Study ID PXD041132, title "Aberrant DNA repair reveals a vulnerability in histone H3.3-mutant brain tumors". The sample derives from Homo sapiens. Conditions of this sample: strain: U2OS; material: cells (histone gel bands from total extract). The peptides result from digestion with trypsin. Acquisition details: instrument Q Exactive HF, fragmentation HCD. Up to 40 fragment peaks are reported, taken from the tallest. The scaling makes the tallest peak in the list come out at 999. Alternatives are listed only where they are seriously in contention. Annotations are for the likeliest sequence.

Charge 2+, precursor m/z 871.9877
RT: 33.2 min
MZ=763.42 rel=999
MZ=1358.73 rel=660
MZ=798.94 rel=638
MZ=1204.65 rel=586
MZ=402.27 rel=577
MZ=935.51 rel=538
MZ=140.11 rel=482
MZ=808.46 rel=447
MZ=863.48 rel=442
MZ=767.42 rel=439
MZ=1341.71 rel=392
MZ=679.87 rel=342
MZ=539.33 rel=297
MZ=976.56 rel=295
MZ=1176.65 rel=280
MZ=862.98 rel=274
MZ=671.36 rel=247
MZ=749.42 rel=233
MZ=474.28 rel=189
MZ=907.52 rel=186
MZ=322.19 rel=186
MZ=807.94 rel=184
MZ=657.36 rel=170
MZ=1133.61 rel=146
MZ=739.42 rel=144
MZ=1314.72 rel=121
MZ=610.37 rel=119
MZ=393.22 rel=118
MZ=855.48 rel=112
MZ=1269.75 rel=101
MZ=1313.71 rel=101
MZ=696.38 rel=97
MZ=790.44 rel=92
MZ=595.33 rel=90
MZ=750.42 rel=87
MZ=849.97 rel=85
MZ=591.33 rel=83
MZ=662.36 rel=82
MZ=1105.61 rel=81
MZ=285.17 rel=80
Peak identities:
ion	m/z
y3	402.27
y4	539.33
y5	610.37
y7	808.46
y9	976.56
b3	285.17
b7	595.33
b8	696.38
b9	767.42
b11	935.51
b13	1133.61
b14	1204.65
b15	1341.71
b15²⁺	671.36
b16²⁺	763.42
b17²⁺	798.94
b15-H2O²⁺	662.36
a9	739.42
a11	907.52
a14	1176.65
a15	1313.71
precursor-H2O²⁺	862.98
precursor-NH3²⁺	863.48
int(HK[Propionyl])	322.19
int(AHK[Propionyl])	393.22
int(PTAHK[Propionyl])	591.33
Best candidate: RGAPAAATAPAPTAHK[Propionyl]AK
ID confidence: 0.90
Elemental formula: C76H127N25O22 | Monoisotopic mass: 1741.9588 Da | Backbone bonds with an ion: 10 of 17 | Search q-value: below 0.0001 | From protein: Histone H1.10 (H1-10, Q92522) | Location: 128-145 | Taxon: Homo sapiens | Precursor neutral mass: 1741.961 Da